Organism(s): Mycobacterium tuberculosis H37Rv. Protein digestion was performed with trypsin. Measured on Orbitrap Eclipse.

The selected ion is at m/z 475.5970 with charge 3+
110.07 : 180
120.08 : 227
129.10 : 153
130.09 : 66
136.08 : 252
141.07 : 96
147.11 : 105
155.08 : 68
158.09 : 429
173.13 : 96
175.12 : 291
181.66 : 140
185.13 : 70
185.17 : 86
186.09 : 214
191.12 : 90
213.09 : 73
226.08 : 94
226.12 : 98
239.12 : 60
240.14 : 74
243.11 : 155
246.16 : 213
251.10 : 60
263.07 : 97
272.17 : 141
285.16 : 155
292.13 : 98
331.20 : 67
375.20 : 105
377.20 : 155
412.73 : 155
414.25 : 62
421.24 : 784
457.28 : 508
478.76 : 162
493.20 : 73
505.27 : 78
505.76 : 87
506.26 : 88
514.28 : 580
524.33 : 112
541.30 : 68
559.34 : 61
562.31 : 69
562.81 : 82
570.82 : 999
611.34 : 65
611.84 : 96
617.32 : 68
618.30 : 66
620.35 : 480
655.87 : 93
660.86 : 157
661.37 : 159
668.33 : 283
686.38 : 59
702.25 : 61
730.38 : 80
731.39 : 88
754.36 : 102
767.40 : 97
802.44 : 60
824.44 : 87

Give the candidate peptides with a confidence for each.
NAVLADYHIRPR (firm, 99%)

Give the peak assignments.
175.12	y1
272.17	y2
421.24	y6++
478.76	y7++
514.28	y8++
570.82	y9++
620.35	y10++
655.87	y11++
186.09	b2
285.16	b3
524.33	y4-NH3
331.20	y5-NH3++
412.73	y6-NH3++
505.27	y8-H2O++
505.76	y8-NH3++
562.31	y9-NH3++
611.34	y10-H2O++
611.84	y10-NH3++
617.32	b11-NH3++
158.09	a2
185.13	internal-LA
110.07	H immonium
136.08	Y immonium
506.26	y8-NH3++ M+1
562.81	y9-NH3++ M+1

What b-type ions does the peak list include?
b2 and b3.

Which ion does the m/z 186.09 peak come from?
That's b2 at m/z 186.09, in other words the first 2 residues (NA), charge 1+.

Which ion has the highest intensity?
m/z 570.82 corresponds to y9++, i.e. the last 9 residues (LADYHIRPR), charge 2+.